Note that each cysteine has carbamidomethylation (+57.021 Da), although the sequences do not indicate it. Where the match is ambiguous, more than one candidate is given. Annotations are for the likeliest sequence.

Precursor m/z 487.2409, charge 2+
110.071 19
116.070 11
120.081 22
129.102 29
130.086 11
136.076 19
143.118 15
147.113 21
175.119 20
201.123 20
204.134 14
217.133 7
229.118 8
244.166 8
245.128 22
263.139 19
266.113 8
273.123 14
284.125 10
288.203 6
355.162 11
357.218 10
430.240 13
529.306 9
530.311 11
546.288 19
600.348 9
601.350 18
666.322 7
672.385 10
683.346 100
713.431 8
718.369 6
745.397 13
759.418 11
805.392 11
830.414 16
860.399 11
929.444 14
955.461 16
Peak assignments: [(110.071, "immonium H"), (116.070, "a1"), (120.081, "immonium F"), (129.102, "y1-H2O"), (130.086, "y1-NH3"), (147.113, "y1"), (201.123, "internal-DL-CO"), (204.134, "y2"), (229.118, "internal-DL"), (263.139, "a2"), (273.123, "b2-H2O"), (546.288, "y5"), (666.322, "y6-NH3"), (683.346, "y6"), (830.414, "y7")]
Matches:
  [Acetyl]-TFHDLNGK (85%)
  none of these (15%)
Modified residues: acetylation on the N-terminus
Molecular formula: C43H64N12O14
Monoisotopic mass: 972.4665 Da
Precursor error: +0.8 ppm
Intensity explained: 53%
Bonds covered: 5 of 7
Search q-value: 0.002
Order not shown by the fragments: D4-N6

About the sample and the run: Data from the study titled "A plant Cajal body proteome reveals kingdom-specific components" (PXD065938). The sample material stems from Nicotiana benthamiana. Conditions of this sample: material: leaf nuclear fractions and isolated Cajal bodies; extract: fluorescence-activated sorted nuclei and particles, crosslink reversed; method: label-free, Orbitrap Exploris 480, top20 HCD; pooled peak list. Protein cleavage by trypsin. Fragment peaks have been charge-reduced to 1+ wherever their charge could be determined.